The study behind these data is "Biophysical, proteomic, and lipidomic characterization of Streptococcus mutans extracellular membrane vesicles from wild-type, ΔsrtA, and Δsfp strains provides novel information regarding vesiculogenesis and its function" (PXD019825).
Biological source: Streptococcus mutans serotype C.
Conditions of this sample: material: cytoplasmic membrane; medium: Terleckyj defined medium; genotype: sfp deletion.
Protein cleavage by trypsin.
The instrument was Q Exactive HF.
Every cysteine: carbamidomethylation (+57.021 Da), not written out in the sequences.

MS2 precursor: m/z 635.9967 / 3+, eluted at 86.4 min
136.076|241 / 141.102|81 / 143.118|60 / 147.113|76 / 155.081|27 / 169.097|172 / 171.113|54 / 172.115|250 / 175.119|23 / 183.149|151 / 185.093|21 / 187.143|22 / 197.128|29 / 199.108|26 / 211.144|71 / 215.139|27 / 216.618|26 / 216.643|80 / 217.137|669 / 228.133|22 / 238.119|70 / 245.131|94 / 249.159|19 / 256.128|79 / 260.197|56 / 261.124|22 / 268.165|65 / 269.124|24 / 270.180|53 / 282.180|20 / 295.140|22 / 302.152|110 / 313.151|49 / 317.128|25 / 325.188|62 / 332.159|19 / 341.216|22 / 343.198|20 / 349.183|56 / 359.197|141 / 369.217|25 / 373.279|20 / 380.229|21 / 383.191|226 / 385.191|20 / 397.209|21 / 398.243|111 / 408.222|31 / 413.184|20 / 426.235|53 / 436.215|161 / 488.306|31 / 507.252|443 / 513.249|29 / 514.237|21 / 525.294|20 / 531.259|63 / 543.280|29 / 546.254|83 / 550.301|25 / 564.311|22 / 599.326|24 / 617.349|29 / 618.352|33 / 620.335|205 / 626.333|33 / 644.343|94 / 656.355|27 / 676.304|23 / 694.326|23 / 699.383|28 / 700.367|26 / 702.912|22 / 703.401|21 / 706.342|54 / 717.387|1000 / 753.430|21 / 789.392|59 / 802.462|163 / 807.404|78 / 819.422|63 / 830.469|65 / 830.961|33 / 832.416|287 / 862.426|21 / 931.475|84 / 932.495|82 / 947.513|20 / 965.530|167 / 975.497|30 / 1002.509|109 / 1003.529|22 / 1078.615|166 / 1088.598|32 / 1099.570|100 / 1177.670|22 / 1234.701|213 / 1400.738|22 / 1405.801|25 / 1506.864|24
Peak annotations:
y1 +R 175.119
y3 +SS 349.183
y4 +S 436.215
y5 +A 507.252
y6 +L 620.335
y7 +P 717.387
y7++ 359.197
y8 +D 832.416
y9 +V 931.475
y10 +A 1002.509
y11 +P 1099.570
b2 +LT 215.139
b3 +Q 343.198
b5 +MG 531.259
b6 +I 644.343
b7 +Y 807.404
b9 +PA 975.497
y3-NH3 332.159
y7-H2O 699.383
y7-NH3 700.367
b2-H2O 197.128
b3-H2O 325.188
b5-H2O 513.249
b5-NH3 514.237
b6-H2O 626.333
b7-H2O 789.392
a2 187.143
int PA-CO 141.102
int GI-CO 143.118
int PA 169.097
int GI 171.113
int PL-CO 183.149
int PL 211.144
int YP 261.124
int PAV 268.165
int PLA 282.180
int QMG 317.128
int PAVD 383.191
int DPLA 397.209
int PLASSS 543.280
Y immonium 136.076
Possible sequences:
- LTQMGIYPAVDPLASSSR, very high
Molecular formula: C83H136N22O27S
Monoisotopic mass: 1904.9666 Da
Precursor mass error: +0.9 ppm
Explained intensity: 55%
Bond coverage: 14 of 17
Protein: ATP synthase subunit beta (atpD, P95789)
Residues: 332-349
Probable second peptide in the scan: MLGPTGIGVLYGKEDILK (3+), giving y1 147.113, b2 245.131, y2 260.197, b3 302.152, y3 373.279, y4 488.306, y5 617.349, y7 802.462, y8 965.530, y9 1078.615, y11 1234.701